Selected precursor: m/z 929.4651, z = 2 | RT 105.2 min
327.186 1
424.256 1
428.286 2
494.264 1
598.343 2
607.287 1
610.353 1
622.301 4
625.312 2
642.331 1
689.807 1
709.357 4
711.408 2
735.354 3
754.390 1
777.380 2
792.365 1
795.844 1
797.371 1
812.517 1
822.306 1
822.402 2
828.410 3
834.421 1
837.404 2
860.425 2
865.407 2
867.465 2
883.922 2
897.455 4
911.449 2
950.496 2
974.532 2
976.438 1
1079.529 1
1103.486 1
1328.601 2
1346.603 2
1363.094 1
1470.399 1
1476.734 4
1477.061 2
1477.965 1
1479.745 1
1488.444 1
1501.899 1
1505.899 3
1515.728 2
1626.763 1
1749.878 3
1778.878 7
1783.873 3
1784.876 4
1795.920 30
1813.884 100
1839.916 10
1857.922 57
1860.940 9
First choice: TLQGLEIELQSQLSM[Oxidation]K with an aluminium ion in place of three protons (+23.958 Da); the site is not settled [doubtful]; alternatively TIQGLEIELQSQLSM[Oxidation]K plus an aluminium ion in place of three protons (+23.958 Da), site not determined [doubtful]
The I/L forms fit the peaks equally well.
Assigned peaks (top candidate): 494.264 y4, 625.312 b6-NH3, 709.357 y6, 822.402 y14++, 837.404 y7, 950.496 y8, 1103.486 y9, 1328.601 y11-NH3, 1515.728 y13, 1626.763 y14-NH3, 1857.922 precursor

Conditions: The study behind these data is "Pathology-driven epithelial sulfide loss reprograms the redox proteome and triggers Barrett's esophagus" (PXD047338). The sample material stems from Homo sapiens. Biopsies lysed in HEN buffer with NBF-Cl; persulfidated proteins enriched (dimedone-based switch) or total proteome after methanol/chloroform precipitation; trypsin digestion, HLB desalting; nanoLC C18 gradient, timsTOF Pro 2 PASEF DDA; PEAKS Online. Sample details: material: esophageal biopsy. The proteins underwent trypsin digestion. Note that the instrument was timsTOF Pro 2.